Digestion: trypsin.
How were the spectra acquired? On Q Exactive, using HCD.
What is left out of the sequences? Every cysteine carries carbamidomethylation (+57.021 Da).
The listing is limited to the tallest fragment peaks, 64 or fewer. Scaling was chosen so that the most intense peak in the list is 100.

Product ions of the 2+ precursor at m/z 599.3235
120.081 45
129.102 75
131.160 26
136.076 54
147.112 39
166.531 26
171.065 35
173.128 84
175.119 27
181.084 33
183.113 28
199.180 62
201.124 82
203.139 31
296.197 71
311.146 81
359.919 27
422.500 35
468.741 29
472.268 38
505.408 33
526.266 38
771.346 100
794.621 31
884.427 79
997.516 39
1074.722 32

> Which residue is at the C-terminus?
It is lysine (K).

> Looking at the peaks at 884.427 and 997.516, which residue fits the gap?
The two peaks differ by 113.089; this matches leucine or isoleucine (L/I), residue mass 113.084.

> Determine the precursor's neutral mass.
Computed: 1196.632 Da. Method: (m/z − 1.00728) × 2.

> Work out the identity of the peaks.
147.112,y1 +K
526.266,y4 +TFM
771.346,y6 +NM
884.427,y7 +L
997.516,y8 +L
201.124,b2 +LS
129.102,y1-18
183.113,b2-18
296.197,b3-18
173.128,a2
120.081,immonium F

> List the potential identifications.
* LSLLNMTFMK (very strong)

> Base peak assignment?
Peak at m/z 771.346, assigned y6: the last 6 residues (NMTFMK), charge 1+.

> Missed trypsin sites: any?
No missed cleavages.